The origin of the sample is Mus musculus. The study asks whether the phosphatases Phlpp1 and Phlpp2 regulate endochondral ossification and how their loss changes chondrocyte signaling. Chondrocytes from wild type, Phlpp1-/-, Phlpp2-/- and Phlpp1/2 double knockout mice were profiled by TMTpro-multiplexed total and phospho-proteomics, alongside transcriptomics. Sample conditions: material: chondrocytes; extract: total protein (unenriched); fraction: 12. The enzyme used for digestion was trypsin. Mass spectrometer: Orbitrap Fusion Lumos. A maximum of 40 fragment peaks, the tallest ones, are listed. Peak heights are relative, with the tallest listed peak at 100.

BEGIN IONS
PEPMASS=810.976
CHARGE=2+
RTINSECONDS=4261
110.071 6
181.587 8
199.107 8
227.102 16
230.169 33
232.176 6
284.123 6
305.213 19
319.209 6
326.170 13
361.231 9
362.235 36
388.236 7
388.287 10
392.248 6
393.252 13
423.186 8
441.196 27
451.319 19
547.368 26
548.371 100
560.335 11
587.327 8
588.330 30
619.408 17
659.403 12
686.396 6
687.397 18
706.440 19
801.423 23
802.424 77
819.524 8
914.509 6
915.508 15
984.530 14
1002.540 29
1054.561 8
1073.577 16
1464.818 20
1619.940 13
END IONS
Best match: [TMTpro]-GPEVDISAPK[TMTpro]
Assignment confidence: 99%
PTMs: a TMTpro tag on the N-terminus and a TMTpro tag on K10; Cleavages seen: 8 of 9; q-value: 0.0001; Species: Mus musculus; Order taken from the database: P2-E3
Peak labels: {"199.107": "internal PE-CO", "227.102": "internal PE", "305.213": "cleaved tag", "326.170": "internal PEV", "362.235": "b1", "441.196": "internal PEVD", "451.319": "y1", "548.371": "y2", "560.335": "a3", "588.330": "b3", "619.408": "y3", "659.403": "a4", "687.397": "b4", "706.440": "y4", "802.424": "b5", "819.524": "y5", "915.508": "b6", "984.530": "b7-H2O", "1002.540": "b7", "1073.577": "b8"}